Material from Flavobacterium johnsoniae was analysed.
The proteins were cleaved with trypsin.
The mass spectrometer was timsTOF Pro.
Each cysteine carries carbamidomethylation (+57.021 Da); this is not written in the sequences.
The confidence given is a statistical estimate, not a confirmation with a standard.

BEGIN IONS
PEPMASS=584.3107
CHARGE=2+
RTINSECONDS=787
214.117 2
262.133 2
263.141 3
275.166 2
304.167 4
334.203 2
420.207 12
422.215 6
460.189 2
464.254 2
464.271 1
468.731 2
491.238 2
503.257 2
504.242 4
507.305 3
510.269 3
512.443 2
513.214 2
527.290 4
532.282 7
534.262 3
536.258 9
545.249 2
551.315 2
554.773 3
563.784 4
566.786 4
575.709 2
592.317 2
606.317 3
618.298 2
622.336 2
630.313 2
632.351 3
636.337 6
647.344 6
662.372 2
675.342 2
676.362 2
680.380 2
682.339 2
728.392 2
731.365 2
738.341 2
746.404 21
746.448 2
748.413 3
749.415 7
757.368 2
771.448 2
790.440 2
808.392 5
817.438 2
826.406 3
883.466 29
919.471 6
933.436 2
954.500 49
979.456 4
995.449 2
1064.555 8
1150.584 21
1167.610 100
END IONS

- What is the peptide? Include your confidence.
  NVAHNVISADK (very high)

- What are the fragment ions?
  214.12: b(2); 420.21: y(4); 422.22: b(4); 527.29: y(10)²⁺; 536.26: b(5); 618.30: b(6)-NH3; 632.35: y(6); 728.39: y(7)-H2O; 746.40: y(7); 748.41: b(7); 817.44: b(8)-H2O; 883.47: y(8); 954.50: y(9); 1167.61: prec

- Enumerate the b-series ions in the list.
  b2, b4, b5 and b7.

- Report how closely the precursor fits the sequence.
  Error +2.1 ppm vs. calculated m/z 584.3095.